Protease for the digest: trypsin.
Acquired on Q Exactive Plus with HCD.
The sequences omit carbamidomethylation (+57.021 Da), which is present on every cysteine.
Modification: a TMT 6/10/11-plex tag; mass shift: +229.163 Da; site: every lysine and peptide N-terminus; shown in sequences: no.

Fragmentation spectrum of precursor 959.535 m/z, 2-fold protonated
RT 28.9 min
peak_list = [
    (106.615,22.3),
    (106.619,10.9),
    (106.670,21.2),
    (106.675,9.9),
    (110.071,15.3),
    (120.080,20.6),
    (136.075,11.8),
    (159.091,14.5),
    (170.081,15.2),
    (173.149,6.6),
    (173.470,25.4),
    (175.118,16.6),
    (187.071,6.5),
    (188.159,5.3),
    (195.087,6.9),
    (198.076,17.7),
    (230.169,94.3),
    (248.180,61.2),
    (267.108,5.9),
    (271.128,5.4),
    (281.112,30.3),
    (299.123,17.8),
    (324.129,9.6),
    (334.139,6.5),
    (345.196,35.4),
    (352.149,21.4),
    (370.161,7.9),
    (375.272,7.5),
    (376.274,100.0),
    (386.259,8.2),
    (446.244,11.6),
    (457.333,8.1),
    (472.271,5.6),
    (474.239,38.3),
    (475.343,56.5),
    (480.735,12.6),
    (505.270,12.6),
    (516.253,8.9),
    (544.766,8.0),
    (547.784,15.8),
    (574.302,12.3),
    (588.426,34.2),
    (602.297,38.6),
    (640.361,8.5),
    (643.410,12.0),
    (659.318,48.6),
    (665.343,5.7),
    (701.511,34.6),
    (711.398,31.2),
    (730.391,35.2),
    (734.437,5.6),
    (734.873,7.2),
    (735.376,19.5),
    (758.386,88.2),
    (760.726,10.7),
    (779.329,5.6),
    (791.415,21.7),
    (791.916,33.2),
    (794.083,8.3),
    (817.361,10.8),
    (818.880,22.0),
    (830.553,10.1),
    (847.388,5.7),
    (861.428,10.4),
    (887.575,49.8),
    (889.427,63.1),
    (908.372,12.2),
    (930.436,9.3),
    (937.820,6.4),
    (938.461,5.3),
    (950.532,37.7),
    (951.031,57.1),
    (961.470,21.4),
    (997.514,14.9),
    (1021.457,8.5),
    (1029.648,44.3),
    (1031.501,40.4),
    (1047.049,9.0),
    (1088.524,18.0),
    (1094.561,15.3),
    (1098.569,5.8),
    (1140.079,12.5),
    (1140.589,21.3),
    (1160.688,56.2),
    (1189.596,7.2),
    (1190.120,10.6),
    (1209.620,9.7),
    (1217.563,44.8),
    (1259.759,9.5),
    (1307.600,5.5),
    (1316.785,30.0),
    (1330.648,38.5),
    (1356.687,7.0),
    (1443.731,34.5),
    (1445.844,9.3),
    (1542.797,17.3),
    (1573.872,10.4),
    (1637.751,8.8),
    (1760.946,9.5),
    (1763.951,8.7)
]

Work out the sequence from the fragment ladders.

With m/z 959.535 and charge 2+, the precursor has a neutral mass of 1917.055 Da.

y-ion ladder, read starting at the C-terminus, from H2O plus a proton (19.018):
y1 376.274: +357.256 = K(+229.16)
y2 475.343: +99.069 = V
y3 588.426: +113.083 = L/I
y4 701.511: +113.085 = L/I
y5 830.553: +129.042 = E
y6 887.575: +57.022 = G
y8 1029.648: +142.073 = a gap consistent with A + A
y9 1160.688: +131.040 = M
y10 1259.759: +99.071 = V
y11 1316.785: +57.026 = G
y13 1573.872: +257.087 = a gap (could be C(+57.02) + P, or E + Q, in either order)
Gap from the last y ion to MH+: 344.19 = D with the terminal +229.16

b series, N-terminal end first, starting from the mass of a proton (1.007):
b1 345.196: +344.189 = D with the terminal +229.16
b2 474.239: +129.043 = E
b3 602.297: +128.058 = Q
b4 659.318: +57.021 = G
b5 758.386: +99.068 = V
b6 889.427: +131.041 = M
b8 1031.501: +142.074 = a gap consistent with A + A
b9 1088.524: +57.023 = G
b10 1217.563: +129.039 = E
b11 1330.648: +113.085 = L/I
b12 1443.731: +113.083 = L/I
b13 1542.797: +99.066 = V
Delta (MH+ - H2O - last b): 357.26 = K(+229.16)

That gives DEQGVM[142.074 Da]GELLVK; these steps do not settle the rest. L stands for leucine or isoleucine, which have the same mass.

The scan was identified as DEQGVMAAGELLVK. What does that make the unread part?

142.074 Da is AA, whose residues add up to 142.074.
Whole peptide: calculated 1917.065 Da, measured 1917.055.

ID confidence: secure
Annotation:
  187.071 int. GE
  230.169 cleaved tag
  345.196 b1
  376.274 y1
  446.244 a2
  457.333 y2-H2O
  474.239 b2
  475.343 y2
  574.302 a3
  588.426 y3
  602.297 b3
  659.318 b4
  701.511 y4
  730.391 a5
  758.386 b5
  830.553 y5
  861.428 a6
  887.575 y6
  889.427 b6
  950.532 parent-H2O++
  951.031 parent-NH3++
  1029.648 y8
  1031.501 b8
  1088.524 b9
  1160.688 y9
  1217.563 b10
  1259.759 y10
  1316.785 y11
  1330.648 b11
  1443.731 b12
  1542.797 b13
  1573.872 y13